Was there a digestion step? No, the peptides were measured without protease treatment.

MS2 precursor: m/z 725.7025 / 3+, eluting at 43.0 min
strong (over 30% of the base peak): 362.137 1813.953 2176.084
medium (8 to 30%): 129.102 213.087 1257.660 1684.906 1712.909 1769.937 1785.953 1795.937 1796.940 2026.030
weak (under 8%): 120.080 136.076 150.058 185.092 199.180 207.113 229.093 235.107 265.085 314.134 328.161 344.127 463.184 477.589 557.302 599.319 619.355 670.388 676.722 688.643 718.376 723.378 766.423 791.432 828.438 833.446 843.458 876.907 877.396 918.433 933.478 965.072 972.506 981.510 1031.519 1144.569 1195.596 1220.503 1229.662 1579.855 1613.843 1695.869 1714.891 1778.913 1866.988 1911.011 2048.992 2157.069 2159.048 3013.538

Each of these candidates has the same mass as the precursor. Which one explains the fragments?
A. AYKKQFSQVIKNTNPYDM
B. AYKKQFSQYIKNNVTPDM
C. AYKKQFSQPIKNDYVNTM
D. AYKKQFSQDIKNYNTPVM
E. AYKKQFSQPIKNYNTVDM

Choose B, AYKKQFSQYIKNNVTPDM.

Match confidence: 99%
What each peak is:
120.080 → imm F
136.076 → imm Y
150.058 → y1
185.092 → internal PD-CO
207.113 → a2
213.087 → internal PD
229.093 → internal NN
235.107 → b2
265.085 → y2
314.134 → internal TPD
328.161 → internal NNV
344.127 → y3-H2O
362.137 → y3
463.184 → y4
619.355 → b5
766.423 → b6
918.433 → y8
981.510 → b8
1031.519 → y9
1144.569 → b9
1229.662 → a10
1257.660 → b10
1613.843 → b13
1684.906 → a14
1695.869 → b14-NH3
1712.909 → b14
1785.953 → a15
1795.937 → b15-H2O
1796.940 → b15-NH3
1813.953 → b15
1911.011 → b16
2026.030 → b17